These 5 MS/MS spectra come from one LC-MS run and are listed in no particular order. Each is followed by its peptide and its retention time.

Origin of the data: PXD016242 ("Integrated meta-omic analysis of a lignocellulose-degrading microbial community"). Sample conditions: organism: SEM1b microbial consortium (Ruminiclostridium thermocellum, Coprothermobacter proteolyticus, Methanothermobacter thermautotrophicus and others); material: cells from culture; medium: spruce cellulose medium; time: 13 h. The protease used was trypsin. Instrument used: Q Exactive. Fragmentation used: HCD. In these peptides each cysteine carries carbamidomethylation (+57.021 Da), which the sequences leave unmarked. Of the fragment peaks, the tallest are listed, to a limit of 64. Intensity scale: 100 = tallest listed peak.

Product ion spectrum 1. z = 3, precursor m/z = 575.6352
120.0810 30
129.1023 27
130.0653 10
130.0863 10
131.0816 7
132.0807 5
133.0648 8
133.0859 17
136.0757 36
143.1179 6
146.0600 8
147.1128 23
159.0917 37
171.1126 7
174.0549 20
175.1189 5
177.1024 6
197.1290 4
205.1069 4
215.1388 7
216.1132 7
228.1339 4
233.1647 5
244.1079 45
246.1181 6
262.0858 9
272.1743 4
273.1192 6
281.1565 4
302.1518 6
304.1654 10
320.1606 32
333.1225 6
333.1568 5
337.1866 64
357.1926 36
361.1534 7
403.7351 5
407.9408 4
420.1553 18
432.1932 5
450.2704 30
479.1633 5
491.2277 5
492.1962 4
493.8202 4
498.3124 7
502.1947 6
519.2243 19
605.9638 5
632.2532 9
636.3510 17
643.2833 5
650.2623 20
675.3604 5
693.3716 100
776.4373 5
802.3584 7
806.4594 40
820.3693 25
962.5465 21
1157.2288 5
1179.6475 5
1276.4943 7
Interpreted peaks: 147.1128: y(1), 337.1866: y(2), 450.2704: y(3), 636.3510: y(4), 693.3716: y(5), 806.4594: y(6), 403.7351: y(6) 2+, 962.5465: y(8), 273.1192: b(3), 420.1553: b(4), 519.2243: b(5), 650.2623: b(6), 820.3693: b(8), 129.1023: y(1)-H2O, 130.0863: y(1)-NH3, 320.1606: y(2)-NH3, 502.1947: b(5)-NH3, 632.2532: b(6)-H2O, 802.3584: b(8)-H2O, 131.0816: a(2), 491.2277: a(5), 143.1179: int(LG-CO), 171.1126: int(LG), 216.1132: int(GW-CO), 244.1079: int(GW), 262.0858: int(NM[+15.9949]), 302.1518: int(MLG), 304.1654: int(LW[+3.9949]), 333.1225: int(ANM[+15.9949]), 357.1926: int(IGW), 361.1534: int(NM[+15.9949]V), 432.1932: int(ANM[+15.9949]V), 492.1962: int(NM[+15.9949]VM), 159.0917: imm. W
Suggested sequence: SANM[+15.9949]VMLGVIGWLW[+3.9949]K
Probability correct: 0.90
Runners-up: -
RT: 63.3 min

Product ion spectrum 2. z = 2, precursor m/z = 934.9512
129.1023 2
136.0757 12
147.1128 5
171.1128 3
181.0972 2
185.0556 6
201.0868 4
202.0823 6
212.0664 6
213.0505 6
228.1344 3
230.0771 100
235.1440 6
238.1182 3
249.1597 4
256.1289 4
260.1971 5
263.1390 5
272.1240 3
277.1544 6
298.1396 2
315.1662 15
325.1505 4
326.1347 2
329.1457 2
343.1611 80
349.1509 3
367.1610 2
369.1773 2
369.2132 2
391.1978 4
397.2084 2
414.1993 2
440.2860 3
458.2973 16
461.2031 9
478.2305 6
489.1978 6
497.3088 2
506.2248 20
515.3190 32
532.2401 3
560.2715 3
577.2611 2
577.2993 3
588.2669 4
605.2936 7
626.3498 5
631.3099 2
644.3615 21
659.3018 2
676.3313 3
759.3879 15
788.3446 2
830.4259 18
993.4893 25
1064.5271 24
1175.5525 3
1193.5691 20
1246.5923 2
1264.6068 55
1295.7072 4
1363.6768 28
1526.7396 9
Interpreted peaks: 147.1128: y(1), 260.1971: y(2), 458.2973: y(4), 515.3190: y(5), 644.3615: y(6), 759.3879: y(7), 830.4259: y(8), 993.4893: y(9), 1064.5271: y(10), 1193.5691: y(11), 1264.6068: y(12), 1363.6768: y(13), 1526.7396: y(14), 230.0771: b(2), 343.1611: b(3), 506.2248: b(4), 605.2936: b(5), 676.3313: b(6), 129.1023: y(1)-H2O, 440.2860: y(4)-H2O, 497.3088: y(5)-H2O, 626.3498: y(6)-H2O, 1175.5525: y(11)-H2O, 1246.5923: y(12)-H2O, 212.0664: b(2)-H2O, 213.0505: b(2)-NH3, 325.1505: b(3)-H2O, 326.1347: b(3)-NH3, 489.1978: b(4)-NH3, 588.2669: b(5)-NH3, 659.3018: b(6)-NH3, 788.3446: b(7)-NH3, 202.0823: a(2), 315.1662: a(3), 478.2305: a(4), 577.2993: a(5), 171.1128: int(VA), 201.0868: int(AE), 228.1344: int(NL), 235.1440: int(YV-CO), 238.1182: int(GPT-H2O), 249.1597: int(LY-CO), 256.1289: int(GPT), 263.1390: int(YV), 272.1240: int(AEA), 277.1544: int(LY), 369.2132: int(GPTL), 391.1978: int(NLY), 136.0757: imm. Y
Suggested sequence: DNLYVAEAYADQ[+0.9840]GPTLK
Probability correct: 0.99
Runners-up: -
RT: 35.7 min

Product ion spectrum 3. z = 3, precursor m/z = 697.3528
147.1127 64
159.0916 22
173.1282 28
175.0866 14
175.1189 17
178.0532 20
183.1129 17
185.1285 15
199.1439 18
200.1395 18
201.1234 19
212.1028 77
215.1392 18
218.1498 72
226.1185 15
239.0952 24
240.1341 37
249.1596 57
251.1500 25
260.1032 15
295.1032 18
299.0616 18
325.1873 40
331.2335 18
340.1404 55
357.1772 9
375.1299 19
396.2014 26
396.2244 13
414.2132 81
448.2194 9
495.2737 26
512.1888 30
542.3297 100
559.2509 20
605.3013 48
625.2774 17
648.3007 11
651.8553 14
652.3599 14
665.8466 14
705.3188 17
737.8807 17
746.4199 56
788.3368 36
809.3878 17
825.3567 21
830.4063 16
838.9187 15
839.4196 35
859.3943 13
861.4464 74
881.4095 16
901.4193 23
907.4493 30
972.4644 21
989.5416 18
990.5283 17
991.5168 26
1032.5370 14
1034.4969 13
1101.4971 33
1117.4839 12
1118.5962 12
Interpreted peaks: 147.1127: y(1), 218.1498: y(2), 331.2335: y(3), 542.3297: y(5), 746.4199: y(7), 861.4464: y(8), 989.5416: y(9), 495.2737: y(9) 2+, 651.8553: y(12) 2+, 737.8807: y(14) 2+, 838.9187: y(15) 2+, 907.4493: y(16) 2+, 605.3013: y(16) 3+, 414.2132: b(3), 788.3368: b(6), 901.4193: b(7), 972.4644: b(8), 1101.4971: b(9), 200.1395: y(2)-H2O, 201.1234: y(2)-NH3, 830.4063: y(15)-NH3 2+, 396.2014: b(3)-H2O, 249.1596: a(2), 185.1285: int(LA), 212.1028: int(PN), 251.1500: int(LH), 260.1032: int(W[+15.9949]G), 325.1873: int(PNI), 340.1404: int(HW[+15.9949]), 357.1772: int(GDLA), 375.1299: int(W[+15.9949]GD), 396.2244: int(PNIA), 448.2194: int(KDGF), 512.1888: int(HW[+15.9949]GD), 159.0916: imm. W, 652.3599: y(12) 2+ 13C
Suggested sequence: YLHW[+15.9949]GDLAEKDGFPNIAK
Probability correct: 0.90
Runners-up: -
RT: 27.4 min

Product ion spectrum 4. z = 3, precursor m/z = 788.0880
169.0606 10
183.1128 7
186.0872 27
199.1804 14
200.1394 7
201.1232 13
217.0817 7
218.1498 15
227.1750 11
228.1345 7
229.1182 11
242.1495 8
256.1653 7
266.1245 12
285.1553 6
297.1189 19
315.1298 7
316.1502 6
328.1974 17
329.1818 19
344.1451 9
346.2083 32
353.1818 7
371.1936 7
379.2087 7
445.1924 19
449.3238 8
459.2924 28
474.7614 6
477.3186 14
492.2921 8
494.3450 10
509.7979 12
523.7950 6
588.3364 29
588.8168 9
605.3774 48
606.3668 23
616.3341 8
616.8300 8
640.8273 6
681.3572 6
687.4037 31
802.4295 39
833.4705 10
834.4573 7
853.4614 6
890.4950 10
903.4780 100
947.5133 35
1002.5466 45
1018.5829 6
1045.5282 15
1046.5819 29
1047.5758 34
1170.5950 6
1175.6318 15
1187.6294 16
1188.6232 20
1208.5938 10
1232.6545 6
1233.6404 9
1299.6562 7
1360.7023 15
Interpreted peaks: 218.1498: y(2), 346.2083: y(3), 459.2924: y(4), 588.3364: y(5), 687.4037: y(6), 802.4295: y(7), 903.4780: y(8), 1002.5466: y(9), 1187.6294: y(11), 227.1750: b(2), 477.3186: b(4), 605.3774: b(5), 833.4705: b(7), 890.4950: b(8), 947.5133: b(9), 1046.5819: b(10), 523.7950: b(10) 2+, 1175.6318: b(11), 1232.6545: b(12), 616.8300: b(12) 2+, 1360.7023: b(13), 200.1394: y(2)-H2O, 201.1232: y(2)-NH3, 328.1974: y(3)-H2O, 329.1818: y(3)-NH3, 1170.5950: y(11)-NH3, 199.1804: a(2), 449.3238: a(4), 1018.5829: a(10), 186.0872: int(GQ), 217.0817: int(TD), 228.1345: int(QV), 229.1182: int(VQ[+0.9840]), 242.1495: int(IQ), 266.1245: int(HQ), 285.1553: int(GQV), 315.1298: int(Q[+0.9840]GQ), 316.1502: int(VTD), 344.1451: int(DVE), 353.1818: int(EIQ-H2O), 371.1936: int(EIQ), 379.2087: int(LHQ), 445.1924: int(TDVE), 492.2921: int(LLHQ), 1188.6232: y(11) 13C
Suggested sequence: ILLHQPMGGVQ[+0.9840]GQVTDVEIQAK
Probability correct: 0.90
Runners-up: ILLHQPMGGVQGQ[+0.9840]VTDVEIQAK (0.05)
The peaks do not settle the modification site.
RT: 28.1 min

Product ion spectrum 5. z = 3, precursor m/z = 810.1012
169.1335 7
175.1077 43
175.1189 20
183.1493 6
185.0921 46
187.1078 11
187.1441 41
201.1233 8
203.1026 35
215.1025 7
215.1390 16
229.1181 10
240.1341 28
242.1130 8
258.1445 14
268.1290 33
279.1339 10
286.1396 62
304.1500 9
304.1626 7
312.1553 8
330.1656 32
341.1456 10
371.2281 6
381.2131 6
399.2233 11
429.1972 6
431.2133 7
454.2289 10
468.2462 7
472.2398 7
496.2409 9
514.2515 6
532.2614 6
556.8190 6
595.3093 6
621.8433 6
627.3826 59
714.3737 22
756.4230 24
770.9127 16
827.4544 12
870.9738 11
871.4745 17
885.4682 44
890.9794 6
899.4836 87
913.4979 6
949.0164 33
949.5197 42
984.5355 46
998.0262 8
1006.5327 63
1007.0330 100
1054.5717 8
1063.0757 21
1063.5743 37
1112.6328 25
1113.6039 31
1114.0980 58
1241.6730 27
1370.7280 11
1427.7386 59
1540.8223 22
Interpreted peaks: 175.1189: y(1), 304.1626: y(2), 627.3826: y(5), 756.4230: y(6), 885.4682: y(7), 984.5355: y(8), 1112.6328: y(9), 556.8190: y(9) 2+, 1241.6730: y(10), 1370.7280: y(11), 1427.7386: y(12), 714.3737: y(12) 2+, 1540.8223: y(13), 770.9127: y(13) 2+, 827.4544: y(14) 2+, 870.9738: y(15) 2+, 899.4836: y(16) 2+, 949.0164: y(17) 2+, 1113.6039: y(20) 2+, 203.1026: b(2), 304.1500: b(3), 532.2614: b(5), 1006.5327: b(19) 2+, 1063.0757: b(20) 2+, 185.0921: b(2)-H2O, 286.1396: b(3)-H2O, 399.2233: b(4)-H2O, 514.2515: b(5)-H2O, 175.1077: a(2), 187.1078: int(N[+0.9840]V-CO), 187.1441: int(TL-CO), 201.1233: int(SL), 215.1025: int(N[+0.9840]V), 215.1390: int(TL), 229.1181: int(LN[+0.9840]), 240.1341: int(EK-H2O), 258.1445: int(EK), 312.1553: int(TLN[+0.9840]-H2O), 330.1656: int(TLN[+0.9840]), 371.2281: int(GSLL), 429.1972: int(LGEE), 431.2133: int(TTLN[+0.9840]), 871.4745: y(15) 2+ 13C, 949.5197: y(17) 2+ 13C, 1007.0330: b(19) 2+ 13C, 1063.5743: b(20) 2+ 13C, 1114.0980: y(20) 2+ 13C
Suggested sequence: TTTLN[+0.9840]VGSLLGEEKVEEPLIER
Probability correct: 0.99
Runners-up: -
RT: 42.5 min